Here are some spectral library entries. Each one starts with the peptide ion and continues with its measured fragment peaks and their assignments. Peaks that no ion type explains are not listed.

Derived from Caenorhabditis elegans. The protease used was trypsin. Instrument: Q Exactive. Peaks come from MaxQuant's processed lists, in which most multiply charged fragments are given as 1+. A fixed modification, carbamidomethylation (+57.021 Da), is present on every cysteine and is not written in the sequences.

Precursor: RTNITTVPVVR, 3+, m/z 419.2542
157.108	2	y1-H2O
158.092	1	y1-NH3
169.133	8	int(VP-CO)
173.128	8	int(TV-CO)
175.119	22	y1
183.113	2	int(TV-H2O)
197.128	9	int(VP)
201.122	1	int(TV)
235.658	19	y4^2
257.161	5	y2-NH3
274.188	6	y2
372.199	23	b3
373.255	8	y3
453.282	4	y4-NH3
457.287	11	a4
470.308	100	y4
485.286	11	b4
568.318	14	b5-H2O
569.379	2	y5
586.331	4	b5
659.385	6	a6
669.367	35	b6-H2O
687.379	23	b6
Match confidence: confident

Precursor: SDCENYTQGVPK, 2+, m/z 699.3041
147.113	4	y1
203.067	4	b2
226.155	7	y2-H2O
244.165	100	y2
262.086	4	int(CE-CO)
290.079	7	int(CE)
363.095	7	b3
400.257	7	y4
528.317	5	y5
629.358	21	y6
792.424	8	y7
906.475	10	y8
1035.509	12	y9
Match confidence: confident

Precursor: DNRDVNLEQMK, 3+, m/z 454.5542
147.113	100	y1
251.105	16	b4^2
278.154	42	y2
386.179	40	b3
388.200	18	y3-H2O
389.187	49	y3-NH3
406.210	14	y3
501.204	99	b4
517.245	38	y4-H2O
535.253	70	y4
572.279	90	a5
600.278	47	b5
648.338	24	y5
714.316	45	b6
762.387	14	y6
Match confidence: confident

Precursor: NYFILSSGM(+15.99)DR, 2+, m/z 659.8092
175.118	13	y1
250.119	97	a2
260.104	8	b2-H2O
261.086	7	b2-NH3
278.113	63	b2
407.169	7	b3-H2O
408.155	7	b3-NH3
425.180	100	b3
521.255	8	y9^2
581.241	24	y5
604.264	40	y6-CH4SO
668.268	47	y6
717.354	60	y7-CH4SO
781.349	65	y7
830.439	37	y8-CH4SO
894.436	30	y8
1041.493	17	y9
Match confidence: confident

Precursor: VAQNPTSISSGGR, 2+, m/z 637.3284
143.118	6	a2
171.113	10	b2
175.119	1	y1
200.103	6	int(AQ)
215.114	2	y2-NH3
243.109	12	int(QN)
271.176	1	a3
289.162	2	y3
299.171	13	b3
314.145	5	int(AQN)
376.193	5	y4
385.219	2	a4
396.187	2	b4-NH3
413.215	6	b4
422.218	1	y9-H2O^2
463.225	19	y5
576.312	8	y6
628.816	1	parent-NH3^2
663.342	13	y7
764.387	9	y8
843.427	5	y9-H2O
861.442	100	y9
957.473	1	y10-H2O
958.464	2	y10-NH3
975.484	36	y10
1085.532	11	y11-H2O
1086.522	5	y11-NH3
1103.545	4	y11
1174.580	1	y12
Match confidence: confident